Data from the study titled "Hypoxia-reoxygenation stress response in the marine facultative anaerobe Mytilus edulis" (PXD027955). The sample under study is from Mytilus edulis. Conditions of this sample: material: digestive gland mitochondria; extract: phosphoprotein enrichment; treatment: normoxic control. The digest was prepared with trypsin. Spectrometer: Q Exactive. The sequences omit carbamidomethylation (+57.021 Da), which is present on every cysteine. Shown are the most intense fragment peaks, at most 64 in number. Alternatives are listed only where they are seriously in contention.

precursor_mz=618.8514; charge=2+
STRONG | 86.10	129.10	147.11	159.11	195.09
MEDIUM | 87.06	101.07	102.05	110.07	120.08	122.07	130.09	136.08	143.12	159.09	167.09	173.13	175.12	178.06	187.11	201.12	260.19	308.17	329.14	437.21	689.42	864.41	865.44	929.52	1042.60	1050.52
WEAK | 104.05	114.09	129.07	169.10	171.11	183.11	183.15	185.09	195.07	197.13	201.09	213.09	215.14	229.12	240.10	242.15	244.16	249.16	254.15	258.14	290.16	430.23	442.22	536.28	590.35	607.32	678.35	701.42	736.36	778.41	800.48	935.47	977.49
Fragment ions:
| m/z | ion |
|---|---|
| 147.11 | y1 +K |
| 260.19 | y2 +L |
| 800.48 | y7 |
| 929.52 | y8 +E |
| 1042.60 | y9 +L |
| 195.09 | b2 +GH |
| 308.17 | b3 +L |
| 437.21 | b4 +E |
| 536.28 | b5 +V |
| 607.32 | b6 +A |
| 736.36 | b7 +E |
| 864.41 | b8 +Q |
| 129.10 | y1-H2O |
| 130.09 | y1-NH3 |
| 290.16 | b3-H2O |
| 167.09 | a2 |
| 143.12 | VA-CO internal |
| 171.11 | VA internal |
| 201.09 | AE internal |
| 201.12 | EV-CO internal |
| 229.12 | EV internal |
| 242.15 | QL internal |
| 329.14 | AEQ internal |
| 86.10 | imm L/I |
| 101.07 | imm Q |
| 102.05 | imm E |
| 110.07 | imm H |
Candidates, best first:
1) GHLEVAEQLLK (confidence 99%)
Formula: C55H93N15O17; Calculated mass: 1235.6874 Da; Error: +0.7 ppm; Share of listed intensity explained: 60%; Cleavages seen: 9 of 10; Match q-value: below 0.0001